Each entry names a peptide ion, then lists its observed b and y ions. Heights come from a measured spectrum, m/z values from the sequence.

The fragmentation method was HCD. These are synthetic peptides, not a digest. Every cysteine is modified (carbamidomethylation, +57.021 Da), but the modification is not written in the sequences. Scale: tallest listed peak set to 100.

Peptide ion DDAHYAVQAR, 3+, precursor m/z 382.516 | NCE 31
175.119: 100 y1; 220.082: 2 b4^2+; 231.061: 1 b2; 246.156: 25 y2; 301.614: 1 b5^2+; 374.215: 64 y3; 386.667: 2 b7^2+; 422.725: 10 y7^2+; 439.157: 10 b4; 458.243: 9 y8^2+
473.283: 13 y4; 486.215: 1 b9^2+; 515.757: 3 y9^2+; 544.320: 8 y5; 602.221: 7 b5; 673.258: 13 b6; 707.383: 9 y6; 772.326: 3 b7

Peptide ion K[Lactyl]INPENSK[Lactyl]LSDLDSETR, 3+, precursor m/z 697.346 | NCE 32
175.119: 16 y1; 276.167: 20 y2; 314.207: 22 b2; 327.676: 1 b5^2+; 360.680: 2 y6^2+; 405.209: 3 y3; 428.250: 39 b3; 461.709: 1 y8^2+; 492.241: 44 y4; 525.303: 3 b4
528.272: 3 b8^2+; 607.268: 50 y5; 618.309: 1 y10^2+; 628.330: 6 b10^2+; 654.346: 13 b5; 720.352: 39 y6; 742.386: 1 b12^2+; 768.389: 15 b6; 831.894: 2 y14^2+; 835.379: 39 y7
855.421: 28 b7; 922.411: 100 y8; 1035.495: 53 y9; 1055.537: 13 b8; 1168.621: 2 b9; 1235.611: 4 y10; 1322.643: 2 y11; 1370.680: 2 b11; 1436.686: 2 y12

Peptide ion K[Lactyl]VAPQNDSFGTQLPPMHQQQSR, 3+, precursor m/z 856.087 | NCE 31
175.119: 13 y1; 262.151: 6 y2; 300.192: 57 b2; 355.695: 1 b6^2+; 371.229: 56 b3; 390.210: 5 y3; 392.196: 4 y6^2+; 468.282: 1 b4; 506.243: 6 y8^2+; 518.268: 6 y4
530.259: 2 b9^2+; 554.769: 80 y9^2+; 558.770: 2 b10^2+; 596.340: 2 b5; 611.311: 5 y10^2+; 646.327: 13 y5; 710.383: 1 b6; 725.865: 1 y12^2+; 729.865: 1 b13^2+; 754.375: 3 y13^2+
778.391: 2 b14^2+; 783.386: 16 y6; 825.410: 5 b7; 827.910: 6 y14^2+; 871.426: 8 y15^2+; 912.442: 4 b8; 914.426: 4 y7; 928.939: 3 y16^2+; 985.961: 3 y17^2+; 1011.479: 20 y8
1049.990: 2 y18^2+; 1059.510: 1 b9; 1098.516: 32 y19^2+; 1108.532: 100 y9; 1116.532: 2 b10; 1134.035: 7 y20^2+; 1183.569: 4 y21^2+; 1217.580: 1 b11; 1221.616: 9 y10; 1345.638: 2 b12
1349.674: 1 y11; 1450.722: 2 y12; 1458.722: 2 b13; 1507.743: 3 y13; 1654.812: 1 y14; 1856.871: 1 y16; 1970.914: 1 y17

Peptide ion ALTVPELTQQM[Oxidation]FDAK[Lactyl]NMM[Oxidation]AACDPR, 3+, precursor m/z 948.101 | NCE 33
175.119: 13 y1; 185.128: 12 b2; 272.172: 100 y2; 286.176: 20 b3; 385.245: 1 b4; 387.199: 1 y3

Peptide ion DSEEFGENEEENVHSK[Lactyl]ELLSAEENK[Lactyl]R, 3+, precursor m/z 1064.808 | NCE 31
175.119: 21 y1; 203.066: 28 b2; 332.109: 44 b3; 461.151: 100 b4; 489.278: 27 y3; 608.220: 24 b5; 618.321: 22 y4; 665.241: 4 b6; 747.363: 28 y5; 794.284: 31 b7
818.400: 39 y6; 842.929: 32 y13^2+; 892.463: 3 y14^2+; 905.432: 41 y7; 908.327: 5 b8; 949.484: 11 y15^2+; 1014.006: 27 y16^2+; 1018.516: 13 y8; 1031.411: 2 b17^2+; 1037.369: 4 b9
1078.527: 36 y17^2+; 1131.600: 6 y9; 1143.048: 33 y18^2+; 1144.495: 4 b19^2+; 1200.070: 32 y19^2+; 1223.530: 10 b21^2+; 1260.643: 7 y10; 1264.591: 10 y20^2+; 1293.102: 67 y21^2+; 1352.573: 5 b23^2+
1366.636: 62 y22^2+; 1460.759: 2 y11; 1495.678: 6 y24^2+; 1508.566: 6 b13; 1547.791: 23 y12

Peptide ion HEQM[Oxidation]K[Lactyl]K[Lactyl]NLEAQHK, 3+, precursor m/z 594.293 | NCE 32
147.113: 26 y1; 198.087: 4 b3^2+; 206.619: 1 y3^2+; 242.137: 6 y4^2+; 267.109: 46 b2; 284.172: 68 y2; 306.659: 3 y5^2+; 363.201: 6 y6^2+; 371.663: 1 b5^2+; 395.167: 31 b3
412.230: 35 y3; 420.222: 17 y7^2+; 471.721: 13 b6^2+; 483.267: 79 y4; 528.743: 19 b7^2+; 542.203: 41 b4; 585.285: 54 b8^2+; 612.310: 100 y5; 620.338: 11 y9^2+; 693.856: 4 y10^2+
725.394: 69 y6; 742.319: 77 b5; 822.406: 30 y12^2+; 839.437: 97 y7; 942.435: 25 b6; 1039.553: 18 y8; 1056.478: 44 b7; 1169.562: 4 b8; 1239.669: 4 y9; 1369.642: 3 b10

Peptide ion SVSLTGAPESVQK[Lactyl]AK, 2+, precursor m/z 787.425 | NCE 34
147.113: 8 y1; 187.108: 23 b2; 218.150: 5 y2; 274.140: 19 b3; 387.224: 1 b4; 418.266: 14 y3; 479.764: 12 y8^2+; 488.271: 3 b5; 515.282: 4 y9^2+; 546.325: 14 y4
645.393: 9 y5; 732.425: 16 y6; 861.468: 4 y7; 958.520: 100 y8; 1029.557: 12 y9; 1086.579: 36 y10; 1187.627: 26 y11; 1300.711: 3 y12; 1387.743: 5 y13

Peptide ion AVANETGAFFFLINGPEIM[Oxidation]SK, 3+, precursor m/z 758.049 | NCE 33
147.113: 8 y1; 171.113: 35 b2; 234.145: 19 y2; 242.150: 9 b3; 356.193: 4 b4; 360.683: 20 y6^2+; 381.180: 52 y3; 389.194: 4 y7^2+; 446.216: 2 y8^2+; 485.235: 9 b5
494.264: 30 y4; 559.300: 3 y10^2+; 586.283: 4 b6; 623.307: 9 y5; 643.305: 4 b7; 714.342: 10 b8; 720.360: 49 y6; 777.381: 83 y7; 861.410: 40 b9; 891.424: 100 y8
1004.508: 41 y9; 1008.479: 41 b10; 1117.592: 16 y10; 1155.547: 22 b11; 1264.661: 9 y11; 1268.631: 4 b12; 1411.729: 3 y12; 1558.797: 2 y13

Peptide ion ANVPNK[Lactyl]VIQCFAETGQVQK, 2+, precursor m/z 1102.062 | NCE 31
147.113: 12 y1; 186.087: 100 b2; 275.171: 24 y2; 285.156: 20 b3; 374.240: 19 y3; 382.208: 1 b4; 496.251: 7 b5; 502.298: 7 y4; 559.320: 27 y5; 660.367: 38 y6
696.367: 30 b6; 707.861: 15 b12^2+; 789.410: 24 y7; 795.436: 24 b7; 851.417: 1 b15^2+; 860.447: 37 y8; 908.520: 15 b8; 959.988: 1 y16^2+; 1007.516: 26 y9; 1029.010: 1 b18^2+
1036.579: 3 b9; 1701.827: 1 b15